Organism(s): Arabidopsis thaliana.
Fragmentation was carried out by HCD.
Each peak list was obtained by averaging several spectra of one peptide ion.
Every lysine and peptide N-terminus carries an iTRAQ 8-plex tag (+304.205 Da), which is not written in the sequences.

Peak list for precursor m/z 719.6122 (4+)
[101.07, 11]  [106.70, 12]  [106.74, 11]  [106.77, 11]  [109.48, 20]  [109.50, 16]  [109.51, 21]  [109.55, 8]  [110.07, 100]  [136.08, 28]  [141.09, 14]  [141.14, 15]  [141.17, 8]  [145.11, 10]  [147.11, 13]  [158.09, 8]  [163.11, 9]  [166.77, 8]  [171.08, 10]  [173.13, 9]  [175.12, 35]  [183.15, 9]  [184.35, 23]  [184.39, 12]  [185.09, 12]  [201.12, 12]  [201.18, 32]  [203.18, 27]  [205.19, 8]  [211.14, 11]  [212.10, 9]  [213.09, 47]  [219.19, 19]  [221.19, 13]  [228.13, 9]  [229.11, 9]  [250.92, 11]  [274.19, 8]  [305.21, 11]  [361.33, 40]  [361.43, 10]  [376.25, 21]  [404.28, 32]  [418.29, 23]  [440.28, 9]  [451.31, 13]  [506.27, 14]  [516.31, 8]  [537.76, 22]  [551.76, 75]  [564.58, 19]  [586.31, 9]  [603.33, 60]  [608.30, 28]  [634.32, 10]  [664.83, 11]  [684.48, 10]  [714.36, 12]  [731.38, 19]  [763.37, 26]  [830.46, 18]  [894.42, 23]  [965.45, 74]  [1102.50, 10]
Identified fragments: 175.12 -> y1 +R, 274.19 -> y2 +V, 506.27 -> y4 +MT, 603.33 -> y5 +P, 731.38 -> y6 +Q, 830.46 -> y7 +V, 376.25 -> b1 +A, 634.32 -> b3 +Q[Deamidated]E, 763.37 -> b4 +E, 894.42 -> b5 +M, 965.45 -> b6 +A, 1102.50 -> b7 +H, 551.76 -> b7²⁺, 608.30 -> b8²⁺ +L, 664.83 -> b9²⁺ +L, 158.09 -> y1-NH3, 586.31 -> y5-NH3, 714.36 -> y6-NH3, 173.13 -> internal TV-CO, 185.09 -> internal DP-CO, 201.12 -> internal TV, 213.09 -> internal DP, 228.13 -> internal VQ, 101.07 -> Q immonium, 110.07 -> H immonium, 136.08 -> Y immonium, 305.21 -> whole tag
Best hit: AQ[Deamidated]EEMAHLLYGADPDVVQPMTVR (prob. 99%)
PTMs: deamidation on Q2 | Elemental formula: C118[13C]7H199N32[15N]O40S2 | Intensity explained: 56% | Order not fixed by the main ion series: Q2-E3, Y10-V16, M20-T21